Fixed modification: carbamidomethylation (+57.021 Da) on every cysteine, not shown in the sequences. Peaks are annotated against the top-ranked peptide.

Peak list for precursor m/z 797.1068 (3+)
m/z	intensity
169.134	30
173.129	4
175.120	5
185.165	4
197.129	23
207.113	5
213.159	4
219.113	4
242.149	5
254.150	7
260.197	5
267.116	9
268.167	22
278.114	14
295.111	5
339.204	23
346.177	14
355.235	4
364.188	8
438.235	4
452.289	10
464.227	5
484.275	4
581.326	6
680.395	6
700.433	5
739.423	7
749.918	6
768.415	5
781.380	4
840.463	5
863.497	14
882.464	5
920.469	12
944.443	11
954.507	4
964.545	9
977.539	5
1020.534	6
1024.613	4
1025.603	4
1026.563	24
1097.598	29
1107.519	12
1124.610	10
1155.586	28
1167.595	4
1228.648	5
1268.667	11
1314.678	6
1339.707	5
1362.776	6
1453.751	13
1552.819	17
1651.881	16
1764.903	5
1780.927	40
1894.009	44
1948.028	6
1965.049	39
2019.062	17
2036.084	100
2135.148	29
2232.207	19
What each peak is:
| m/z | ion |
|---|---|
| 260.197 | y2 |
| 700.433 | y6 |
| 863.497 | y7 |
| 1026.563 | y8 |
| 1097.598 | y9 |
| 1228.648 | y10 |
| 452.289 | b5-H2O |
Assignment: VASLVISKLSYMAYYNNLVLK
Estimated confidence: 90%
Lower-ranked matches: none close
Modifications: none | Share of listed intensity explained: 11% | Bonds covered: 6 of 20

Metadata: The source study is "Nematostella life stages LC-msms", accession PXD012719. In terms of species, the sample is from Nematostella vectensis. Protein digestion was performed with trypsin. The spectra were recorded on Q Exactive. Fragment m/z values are singly charged equivalents where a charge could be assigned, and as recorded otherwise.